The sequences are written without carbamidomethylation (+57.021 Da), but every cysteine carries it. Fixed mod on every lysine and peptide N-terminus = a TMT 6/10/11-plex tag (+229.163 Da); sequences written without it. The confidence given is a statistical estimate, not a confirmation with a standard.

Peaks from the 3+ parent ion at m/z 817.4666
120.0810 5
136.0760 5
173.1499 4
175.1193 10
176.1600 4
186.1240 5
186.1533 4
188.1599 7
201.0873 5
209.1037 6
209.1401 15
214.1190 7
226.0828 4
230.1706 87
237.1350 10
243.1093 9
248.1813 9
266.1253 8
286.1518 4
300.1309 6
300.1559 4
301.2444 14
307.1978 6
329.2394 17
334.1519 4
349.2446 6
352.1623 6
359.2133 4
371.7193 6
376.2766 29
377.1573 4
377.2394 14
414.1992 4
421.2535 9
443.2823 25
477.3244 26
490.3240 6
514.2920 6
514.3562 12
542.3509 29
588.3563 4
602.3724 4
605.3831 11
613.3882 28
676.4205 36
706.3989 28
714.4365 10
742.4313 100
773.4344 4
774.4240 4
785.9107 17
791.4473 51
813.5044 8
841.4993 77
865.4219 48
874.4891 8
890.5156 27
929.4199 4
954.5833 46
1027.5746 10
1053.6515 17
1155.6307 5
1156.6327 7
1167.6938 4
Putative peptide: VNVAEVLVNQGAHVDAQTK (0.99)
Modified residues: only the fixed ones
Error: +3.5 ppm
Matched intensity: 78%
Bond coverage: 17 of 18
From protein: Ankyrin-3 (Ank3, G5E8K5)
Organism: Mus musculus
Residues the ladder does not order: G11-A12
Fragment ions: y1 = 376.2766, y2 = 477.3244, y3 = 605.3831, y4 = 676.4205, y5 = 791.4473, y6 = 890.5156, y7 = 1027.5746, y7++ = 514.2920, y9 = 1155.6307, b1 = 329.2394, b2 = 443.2823, b3 = 542.3509, b4 = 613.3882, b5 = 742.4313, b6 = 841.4993, b7 = 954.5833, b8 = 1053.6515, b9 = 1167.6938, y3-NH3 = 588.3563, y5-H2O = 773.4344, y5-NH3 = 774.4240, a1 = 301.2444, a3 = 514.3562, a5 = 714.4365, a6 = 813.5044, internal NV-CO = 186.1240, internal AE = 201.0873, internal AH = 209.1037, internal HV-CO = 209.1401, internal NV = 214.1190, internal HV = 237.1350, internal NQ = 243.1093, internal GAH = 266.1253, internal NQG = 300.1309, internal VAE = 300.1559, internal HVD = 352.1623, internal NVAE = 414.1992, whole tag = 230.1706, y9 13C = 1156.6327

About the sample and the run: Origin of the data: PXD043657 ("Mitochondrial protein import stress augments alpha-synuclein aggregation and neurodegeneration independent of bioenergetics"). This one is from Mus musculus. The peptides result from digestion with trypsin. Acquisition was done on Orbitrap Fusion Lumos.